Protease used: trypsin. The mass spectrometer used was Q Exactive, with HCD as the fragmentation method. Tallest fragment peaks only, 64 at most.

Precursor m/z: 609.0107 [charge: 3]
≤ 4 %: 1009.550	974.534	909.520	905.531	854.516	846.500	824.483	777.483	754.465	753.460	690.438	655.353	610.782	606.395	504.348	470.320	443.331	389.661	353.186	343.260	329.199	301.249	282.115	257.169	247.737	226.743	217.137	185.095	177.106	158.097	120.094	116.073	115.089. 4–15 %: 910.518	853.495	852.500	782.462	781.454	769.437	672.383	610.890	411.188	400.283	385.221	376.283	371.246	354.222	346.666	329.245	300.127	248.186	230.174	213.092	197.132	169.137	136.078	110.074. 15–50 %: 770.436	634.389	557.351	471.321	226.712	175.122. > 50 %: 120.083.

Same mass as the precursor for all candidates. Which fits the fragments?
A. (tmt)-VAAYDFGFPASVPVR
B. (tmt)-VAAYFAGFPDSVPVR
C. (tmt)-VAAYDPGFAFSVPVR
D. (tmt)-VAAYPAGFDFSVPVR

B ((tmt)-VAAYFAGFPDSVPVR). Compare the matched b and y ions: 8 for A, 14 for B, 8 for C and 8 for D.

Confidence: 99%
Fragment matches: {"120.08": "imm(F)", "634.39": "b4", "471.32": "b3", "557.35": "y5", "175.12": "y1", "230.17": "intact tag", "769.44": "y7", "136.08": "imm(Y)", "371.25": "y3", "354.22": "y3-17", "672.38": "y6", "781.45": "b5", "400.28": "b2", "213.09": "internal-PD", "169.14": "internal-VP-28", "329.25": "b1", "852.50": "b6", "197.13": "internal-VP", "300.13": "internal-PDS", "385.22": "y7^2", "909.52": "b7", "158.10": "y1-17", "606.40": "a4", "470.32": "y4", "301.25": "a1", "185.10": "internal-PD-28", "443.33": "a3", "753.46": "a5", "257.17": "y2-17", "655.35": "y6-17", "282.12": "internal-PDS-18"}